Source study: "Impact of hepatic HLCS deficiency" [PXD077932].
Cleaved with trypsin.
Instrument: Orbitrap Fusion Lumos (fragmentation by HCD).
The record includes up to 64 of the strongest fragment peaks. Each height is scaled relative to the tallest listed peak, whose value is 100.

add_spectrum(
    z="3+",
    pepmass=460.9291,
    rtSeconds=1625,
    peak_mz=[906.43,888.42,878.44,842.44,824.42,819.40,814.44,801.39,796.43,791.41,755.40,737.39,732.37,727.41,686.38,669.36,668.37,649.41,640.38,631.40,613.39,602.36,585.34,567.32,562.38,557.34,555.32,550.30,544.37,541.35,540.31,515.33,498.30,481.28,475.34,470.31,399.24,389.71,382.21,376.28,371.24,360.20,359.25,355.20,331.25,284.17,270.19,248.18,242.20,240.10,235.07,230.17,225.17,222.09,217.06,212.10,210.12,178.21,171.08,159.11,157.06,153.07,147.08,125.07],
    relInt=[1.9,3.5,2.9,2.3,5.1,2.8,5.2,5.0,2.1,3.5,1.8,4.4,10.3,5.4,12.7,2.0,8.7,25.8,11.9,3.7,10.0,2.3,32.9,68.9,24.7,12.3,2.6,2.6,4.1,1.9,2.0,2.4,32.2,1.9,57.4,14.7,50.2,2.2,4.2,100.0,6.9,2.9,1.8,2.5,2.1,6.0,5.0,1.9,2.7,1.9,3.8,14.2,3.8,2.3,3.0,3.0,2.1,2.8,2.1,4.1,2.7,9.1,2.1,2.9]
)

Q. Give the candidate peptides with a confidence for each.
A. {"RIEVSM(ox)SSVK(tmt)": "99%"}

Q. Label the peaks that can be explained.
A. y1 (376.28); b5-H2O (567.32); y2 (475.34); b3 (399.24); b5 (585.34); b4 (498.30); y4 (649.41); y3 (562.38); a4 (470.31); cleaved tag (230.17); a5 (557.34); b6 (732.37); b6-CH4SO (668.37); a3 (371.24); b5-H2O++ (284.17); b7-H2O (801.39); b2 (270.19); b3-NH3 (382.21); y3-H2O (544.37); int SM(ox) (235.07); y4-H2O (631.40); a7 (791.41); b8-H2O (888.42); int SM(ox)-H2O (217.06); a8 (878.44); b7 (819.40); a2 (242.20); b8-CH4SO (842.44); b8 (906.43); b4-NH3 (481.28); y1-NH3 (359.25); b7-CH4SO (755.40)

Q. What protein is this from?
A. Galectin-3-binding protein (Lgals3bp, Q07797), residues 216 to 225.

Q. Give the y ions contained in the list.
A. y1, y2, y3 and y4.

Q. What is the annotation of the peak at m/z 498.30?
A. It is b4 at m/z 498.30: the first 4 residues (RIEV), charge 1+.

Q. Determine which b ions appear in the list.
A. b2, b3, b4, b5, b6, b7 and b8.